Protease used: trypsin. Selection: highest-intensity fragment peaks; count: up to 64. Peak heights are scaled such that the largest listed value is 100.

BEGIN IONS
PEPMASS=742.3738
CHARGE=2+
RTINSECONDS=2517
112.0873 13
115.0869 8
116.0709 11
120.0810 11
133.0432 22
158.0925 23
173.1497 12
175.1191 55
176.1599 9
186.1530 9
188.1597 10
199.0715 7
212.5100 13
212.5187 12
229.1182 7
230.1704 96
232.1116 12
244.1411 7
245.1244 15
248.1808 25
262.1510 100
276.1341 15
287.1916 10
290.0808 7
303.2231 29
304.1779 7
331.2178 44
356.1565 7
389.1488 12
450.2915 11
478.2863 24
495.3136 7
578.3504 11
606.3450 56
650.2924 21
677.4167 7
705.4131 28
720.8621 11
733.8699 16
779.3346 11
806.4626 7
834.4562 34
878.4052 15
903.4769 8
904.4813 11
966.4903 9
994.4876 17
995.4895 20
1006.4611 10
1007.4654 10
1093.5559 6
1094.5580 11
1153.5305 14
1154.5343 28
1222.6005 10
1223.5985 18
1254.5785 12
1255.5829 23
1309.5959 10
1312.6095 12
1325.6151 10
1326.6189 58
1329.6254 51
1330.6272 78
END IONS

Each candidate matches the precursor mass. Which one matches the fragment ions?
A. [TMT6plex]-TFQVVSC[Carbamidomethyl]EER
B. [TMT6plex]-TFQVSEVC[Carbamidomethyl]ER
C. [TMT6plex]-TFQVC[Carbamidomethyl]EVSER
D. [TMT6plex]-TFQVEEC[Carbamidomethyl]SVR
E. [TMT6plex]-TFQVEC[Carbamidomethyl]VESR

E, [TMT6plex]-TFQVEC[Carbamidomethyl]VESR.

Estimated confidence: firm
Labelled peaks: y1 at 175.1191; y2 at 262.1510; y5 at 650.2924; y6 at 779.3346; y7 at 878.4052; y8 at 1006.4611; y9 at 1153.5305; b1 at 331.2178; b2 at 478.2863; b3 at 606.3450; b4 at 705.4131; b5 at 834.4562; b6 at 994.4876; b7 at 1093.5559; b8 at 1222.6005; y1-NH3 at 158.0925; y2-H2O at 244.1411; y2-NH3 at 245.1244; a1 at 303.2231; a2 at 450.2915; a3 at 578.3504; a4 at 677.4167; a5 at 806.4626; a6 at 966.4903; internal VE at 229.1182; internal FQ at 276.1341; internal EC[Carbamidomethyl] at 290.0808; internal VEC[Carbamidomethyl] at 389.1488; imm R-NH3 at 112.0873; imm F at 120.0810; imm C(cam) at 133.0432; intact tag at 230.1704; b6 M+1 at 995.4895; y8 M+1 at 1007.4654